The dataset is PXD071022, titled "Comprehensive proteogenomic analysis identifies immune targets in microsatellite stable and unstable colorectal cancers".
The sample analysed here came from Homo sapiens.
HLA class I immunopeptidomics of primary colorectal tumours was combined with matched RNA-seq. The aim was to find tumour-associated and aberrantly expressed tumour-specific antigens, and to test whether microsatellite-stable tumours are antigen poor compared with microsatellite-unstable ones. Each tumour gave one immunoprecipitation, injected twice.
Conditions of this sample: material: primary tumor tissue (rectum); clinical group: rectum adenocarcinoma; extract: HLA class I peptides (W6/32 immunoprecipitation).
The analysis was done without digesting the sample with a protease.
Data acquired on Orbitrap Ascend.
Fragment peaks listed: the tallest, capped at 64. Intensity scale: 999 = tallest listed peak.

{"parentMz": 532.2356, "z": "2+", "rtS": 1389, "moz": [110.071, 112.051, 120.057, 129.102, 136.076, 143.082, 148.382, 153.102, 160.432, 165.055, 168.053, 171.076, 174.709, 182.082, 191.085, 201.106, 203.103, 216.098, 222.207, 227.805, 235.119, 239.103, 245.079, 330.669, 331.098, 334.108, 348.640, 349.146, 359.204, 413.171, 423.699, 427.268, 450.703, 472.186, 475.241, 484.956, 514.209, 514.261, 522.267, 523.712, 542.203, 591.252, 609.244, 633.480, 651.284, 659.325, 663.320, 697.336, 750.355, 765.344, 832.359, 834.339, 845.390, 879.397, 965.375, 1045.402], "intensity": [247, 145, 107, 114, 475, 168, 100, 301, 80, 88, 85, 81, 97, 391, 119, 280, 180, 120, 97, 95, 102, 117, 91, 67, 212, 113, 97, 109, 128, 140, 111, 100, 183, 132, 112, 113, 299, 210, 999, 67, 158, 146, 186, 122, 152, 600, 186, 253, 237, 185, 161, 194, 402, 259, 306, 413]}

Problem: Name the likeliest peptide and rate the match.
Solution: SMDAHPSRY (prob. 0.99)

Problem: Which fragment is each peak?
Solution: 110.071: imm H; 136.076: imm Y; 182.082: y1; 191.085: a2; 334.108: b3; 514.209: a5; 522.267: y4; 542.203: b5; 659.325: y5; 845.390: y7
Probable co-eluting peptide: PMDQHSQGY, charge 2, m/z 531.72; its peaks: 239.103: y2; 472.186: b4; 591.252: y5; 609.244: b5; 834.339: y7; 965.375: y8